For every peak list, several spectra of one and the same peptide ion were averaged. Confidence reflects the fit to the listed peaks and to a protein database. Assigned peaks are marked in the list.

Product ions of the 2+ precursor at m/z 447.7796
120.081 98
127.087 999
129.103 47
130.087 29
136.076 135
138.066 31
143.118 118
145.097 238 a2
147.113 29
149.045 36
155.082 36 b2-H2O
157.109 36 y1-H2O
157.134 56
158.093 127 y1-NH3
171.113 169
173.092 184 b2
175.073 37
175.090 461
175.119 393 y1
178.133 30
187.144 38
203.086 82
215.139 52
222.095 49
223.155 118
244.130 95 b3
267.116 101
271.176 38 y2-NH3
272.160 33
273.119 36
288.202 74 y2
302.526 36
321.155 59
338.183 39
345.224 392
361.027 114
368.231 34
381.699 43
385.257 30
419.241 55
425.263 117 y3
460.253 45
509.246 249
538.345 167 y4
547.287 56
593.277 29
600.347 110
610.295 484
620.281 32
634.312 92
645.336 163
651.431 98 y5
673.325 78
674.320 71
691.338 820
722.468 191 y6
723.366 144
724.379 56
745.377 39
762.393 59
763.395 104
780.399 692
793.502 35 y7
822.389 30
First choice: TAALIHLR
Confidence: confident, 99%
Elemental formula: C40H71N13O10 | Intensity explained: 21% | Backbone bonds with an ion: 7 of 7 | Protein match: Glycogen debranching enzyme (glgX, P15067) | Taxon: Escherichia coli | Order not shown by the fragments: none

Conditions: The sample was sourced from Escherichia coli. Fragmentation mode: HCD.